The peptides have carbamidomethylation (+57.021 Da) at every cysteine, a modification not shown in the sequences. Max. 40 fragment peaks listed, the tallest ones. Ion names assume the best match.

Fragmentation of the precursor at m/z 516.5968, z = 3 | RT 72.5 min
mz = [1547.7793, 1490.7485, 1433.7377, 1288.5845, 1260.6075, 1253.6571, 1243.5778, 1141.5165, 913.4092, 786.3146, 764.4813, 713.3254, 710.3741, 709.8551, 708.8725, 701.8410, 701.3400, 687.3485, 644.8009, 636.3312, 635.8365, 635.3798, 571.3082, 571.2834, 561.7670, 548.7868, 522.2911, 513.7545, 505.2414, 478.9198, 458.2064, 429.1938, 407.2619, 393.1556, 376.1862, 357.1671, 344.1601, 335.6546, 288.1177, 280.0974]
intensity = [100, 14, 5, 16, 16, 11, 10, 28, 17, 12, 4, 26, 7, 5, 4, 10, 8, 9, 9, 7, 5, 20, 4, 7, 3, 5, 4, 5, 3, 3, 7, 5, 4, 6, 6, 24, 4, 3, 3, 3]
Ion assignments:
* 1547.7793 = prec
* 1141.5165 = b10
* 635.3798 = y5
* 913.4092 = b8
* 1288.5845 = b11
* 1490.7485 = y12
* 1253.6571 = y10-NH3
* 701.8410 = b12^2 iso1
* 644.8009 = b11^2
* 701.3400 = b12^2
* 376.1862 = int(LDF)
* 513.7545 = b9^2
* 635.8365 = y10^2
* 1433.7377 = y11
* 522.2911 = y4
* 407.2619 = y3
* 505.2414 = b9-NH3^2
Assignment: GGYLQIDKLDFIK and a calcium ion in place of two protons (+37.947 Da), position not fixed by the fragments
Estimated confidence: probable, 90%
Neutral mass: 1546.769 Da

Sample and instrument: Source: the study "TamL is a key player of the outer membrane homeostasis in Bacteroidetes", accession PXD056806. Derived from Flavobacterium johnsoniae. The sample: medium: CYE medium. Proteins were cut into peptides with trypsin. The instrument used was timsTOF Pro.